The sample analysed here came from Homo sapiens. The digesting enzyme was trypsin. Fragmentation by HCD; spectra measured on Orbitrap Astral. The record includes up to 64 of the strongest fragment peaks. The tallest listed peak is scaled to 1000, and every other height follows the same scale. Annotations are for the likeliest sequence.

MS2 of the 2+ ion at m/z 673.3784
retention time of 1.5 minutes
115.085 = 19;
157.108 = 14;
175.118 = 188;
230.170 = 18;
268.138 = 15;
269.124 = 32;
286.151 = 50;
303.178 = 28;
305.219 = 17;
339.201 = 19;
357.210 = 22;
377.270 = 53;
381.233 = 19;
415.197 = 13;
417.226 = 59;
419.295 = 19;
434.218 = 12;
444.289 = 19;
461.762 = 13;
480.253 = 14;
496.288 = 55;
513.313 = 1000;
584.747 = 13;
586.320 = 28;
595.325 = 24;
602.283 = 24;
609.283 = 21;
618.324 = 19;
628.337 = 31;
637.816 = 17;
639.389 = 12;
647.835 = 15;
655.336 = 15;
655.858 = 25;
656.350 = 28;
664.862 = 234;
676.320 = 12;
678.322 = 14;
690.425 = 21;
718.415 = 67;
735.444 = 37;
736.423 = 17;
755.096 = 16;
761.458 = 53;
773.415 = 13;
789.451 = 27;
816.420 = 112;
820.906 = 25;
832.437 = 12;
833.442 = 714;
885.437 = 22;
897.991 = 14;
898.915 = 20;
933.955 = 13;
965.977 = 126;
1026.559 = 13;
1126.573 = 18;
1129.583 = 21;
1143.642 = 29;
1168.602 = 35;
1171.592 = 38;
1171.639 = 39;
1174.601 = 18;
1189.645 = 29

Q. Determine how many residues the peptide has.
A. Peptide length = 8 residues.

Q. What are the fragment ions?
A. 175.12 (y1), 303.18 (y2), 513.31 (y4), 628.34 (y5), 885.44 (y7), 718.42 (b3), 833.44 (b4), 417.23 (b4(2+)), 1171.64 (b7), 586.32 (b7(2+)), 157.11 (y1-H2O), 286.15 (y2-NH3), 496.29 (y4-NH3), 434.22 (y7-H2O(2+)), 816.42 (b4-NH3), 1026.56 (b6-NH3), 690.43 (a3), 1143.64 (a7), 664.86 (p-NH3(2+)), 339.20 (internal PLQ)

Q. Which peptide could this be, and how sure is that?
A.
1) (+304.21)-RQEDPLQR - 0.95